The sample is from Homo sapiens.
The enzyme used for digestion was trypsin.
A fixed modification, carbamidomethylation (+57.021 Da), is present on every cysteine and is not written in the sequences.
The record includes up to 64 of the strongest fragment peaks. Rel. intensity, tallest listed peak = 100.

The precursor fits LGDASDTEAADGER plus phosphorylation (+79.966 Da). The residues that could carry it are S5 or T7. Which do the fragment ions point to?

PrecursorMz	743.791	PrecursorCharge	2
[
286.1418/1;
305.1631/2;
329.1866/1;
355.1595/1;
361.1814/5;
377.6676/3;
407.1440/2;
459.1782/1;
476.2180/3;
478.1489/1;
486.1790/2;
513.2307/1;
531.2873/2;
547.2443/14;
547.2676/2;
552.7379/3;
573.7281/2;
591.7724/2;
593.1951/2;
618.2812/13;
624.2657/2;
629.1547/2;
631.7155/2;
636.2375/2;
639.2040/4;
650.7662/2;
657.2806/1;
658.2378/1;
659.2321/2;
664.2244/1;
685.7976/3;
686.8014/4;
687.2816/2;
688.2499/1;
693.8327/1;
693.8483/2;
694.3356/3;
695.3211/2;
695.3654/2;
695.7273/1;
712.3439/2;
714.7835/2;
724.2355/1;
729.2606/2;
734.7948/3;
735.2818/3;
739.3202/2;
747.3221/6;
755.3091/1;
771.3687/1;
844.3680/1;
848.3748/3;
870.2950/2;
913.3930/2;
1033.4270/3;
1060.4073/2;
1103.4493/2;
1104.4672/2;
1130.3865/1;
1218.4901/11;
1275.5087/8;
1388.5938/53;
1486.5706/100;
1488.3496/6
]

S5 fits b6 at 639.2040 and y8 at 848.3748; the alternative, T7, fails to. Result: site S5, LGDAS(+79.97)DTEAADGER.

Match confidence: very high, 99%
Assigned peaks: {"1486.5706": "precursor", "547.2443": "y5", "618.2812": "y6", "1218.4901": "y12-H3PO4", "1275.5087": "y13-H3PO4", "747.3221": "y7", "361.1814": "y3", "639.2040": "b6", "734.7948": "precursor-H2O²⁺", "848.3748": "y8", "476.2180": "y4", "735.2818": "precursor-NH3²⁺", "913.3930": "b10-H3PO4", "1103.4493": "y11-H3PO4", "459.1782": "y4-NH3", "286.1418": "b3", "1130.3865": "y10"}